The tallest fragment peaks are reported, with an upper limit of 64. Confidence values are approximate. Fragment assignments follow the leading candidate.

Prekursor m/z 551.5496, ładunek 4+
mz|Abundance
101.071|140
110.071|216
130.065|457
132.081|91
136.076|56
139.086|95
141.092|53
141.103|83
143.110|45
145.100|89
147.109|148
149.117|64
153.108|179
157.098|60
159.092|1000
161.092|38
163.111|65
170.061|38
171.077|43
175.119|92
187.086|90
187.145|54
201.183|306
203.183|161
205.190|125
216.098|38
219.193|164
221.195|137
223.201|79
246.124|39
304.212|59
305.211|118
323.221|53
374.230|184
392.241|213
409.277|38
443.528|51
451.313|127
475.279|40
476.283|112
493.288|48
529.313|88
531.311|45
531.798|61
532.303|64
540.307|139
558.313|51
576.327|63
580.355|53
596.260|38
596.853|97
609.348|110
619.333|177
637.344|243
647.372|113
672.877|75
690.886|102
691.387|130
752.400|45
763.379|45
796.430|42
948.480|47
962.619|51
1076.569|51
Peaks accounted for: 101.071 -> Q immonium, 159.092 -> W immonium, 304.212 -> y2++, 305.211 -> whole tag, 392.241 -> b1, 451.313 -> y1, 475.279 -> b2-H2O, 476.283 -> y5++, 493.288 -> b2, 531.311 -> y6-H2O++, 531.798 -> y6-NH3++, 532.303 -> b3-H2O, 540.307 -> y6++, 596.853 -> y7++, 609.348 -> a4, 619.333 -> b4-H2O, 637.344 -> b4, 647.372 -> y8++, 690.886 -> y9++, 691.387 -> y9++ isotope
Putative peptide: (itraq8)-STGSWSTLQTQDRK(itraq8)
Assignment confidence: 99%
Lower-ranked matches: none close
PTMs: an iTRAQ 8-plex tag on the N-terminus and an iTRAQ 8-plex tag on K14 | Chemical formula: C80[13C]14H155N27[15N]2O31 | Measured neutral mass: 2202.169 Da

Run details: The material is from Capra hircus. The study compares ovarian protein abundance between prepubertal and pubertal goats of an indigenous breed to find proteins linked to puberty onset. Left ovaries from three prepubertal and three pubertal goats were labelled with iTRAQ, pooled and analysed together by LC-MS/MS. Recorded for this sample: strain: Anhui white goat; material: ovary; itraq mix: prepubertal and pubertal ovaries. Proteins were subjected to digestion with trypsin. Spectrometer: Q Exactive HF.